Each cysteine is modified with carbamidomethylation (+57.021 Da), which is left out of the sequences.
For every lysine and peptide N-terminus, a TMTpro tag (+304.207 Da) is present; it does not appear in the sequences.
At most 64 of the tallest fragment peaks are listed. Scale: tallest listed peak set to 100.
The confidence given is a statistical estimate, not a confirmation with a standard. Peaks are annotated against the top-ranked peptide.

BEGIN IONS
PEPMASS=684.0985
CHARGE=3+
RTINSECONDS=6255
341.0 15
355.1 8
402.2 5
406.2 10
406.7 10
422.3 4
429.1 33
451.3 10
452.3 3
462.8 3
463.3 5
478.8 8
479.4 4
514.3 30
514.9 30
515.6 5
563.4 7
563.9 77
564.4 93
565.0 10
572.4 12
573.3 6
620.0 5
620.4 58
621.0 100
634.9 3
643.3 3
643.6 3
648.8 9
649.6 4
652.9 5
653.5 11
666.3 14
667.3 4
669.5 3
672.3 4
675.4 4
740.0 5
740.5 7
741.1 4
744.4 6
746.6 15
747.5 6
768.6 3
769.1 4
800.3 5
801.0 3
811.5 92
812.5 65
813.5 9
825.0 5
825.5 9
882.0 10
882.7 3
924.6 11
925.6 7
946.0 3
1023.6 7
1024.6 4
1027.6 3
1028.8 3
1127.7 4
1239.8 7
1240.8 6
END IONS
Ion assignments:
| m/z | ion |
|---|---|
| 402.2 | y3 +LNR |
| 572.4 | y5 +GI |
| 811.5 | y8 +PAA |
| 406.2 | y8^2 |
| 924.6 | y9 +L |
| 462.8 | y9^2 |
| 1023.6 | y10 +V |
| 652.9 | y13^2 +PIA |
| 746.6 | b4 |
| 1027.6 | b7 +PIA |
| 563.9 | b8^2 +V |
| 1239.8 | b9 +L |
| 620.4 | b9^2 |
| 740.0 | b12^2 +PAA |
| 768.6 | b13^2 +G |
| 882.0 | b15^2 +IL |
| 747.5 | b4+i |
| 925.6 | y9+i |
| 1024.6 | y10+i |
| 1240.8 | b9+i |
Proposed sequence: SLQLPIAVLPAAGILNR
Match confidence: confident, 99%
Modified residues: only the fixed ones; Bonds covered: 8 of 16; Protein: PTS system, N-acetylglucosamine-specific IIB component / PTS system, N-acetylglucosamine-specific IIC component (KY5_3043, A0A291Q8L9); Protein positions: 27-43; Protein's organism: Streptomyces formicae; Precursor neutral mass: 2049.274 Da

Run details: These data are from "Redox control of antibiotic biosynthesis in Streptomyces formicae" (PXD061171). The sample derives from Streptomyces formicae. Recorded for this sample: material: whole-cell biomass; medium: SFM agar; time: 5 days growth. Digestion of the proteins employed trypsin. Fragment spectra were generated by CID and measured on Orbitrap Eclipse. Fragments were measured at unit resolution, so match them within 0.5 m/z.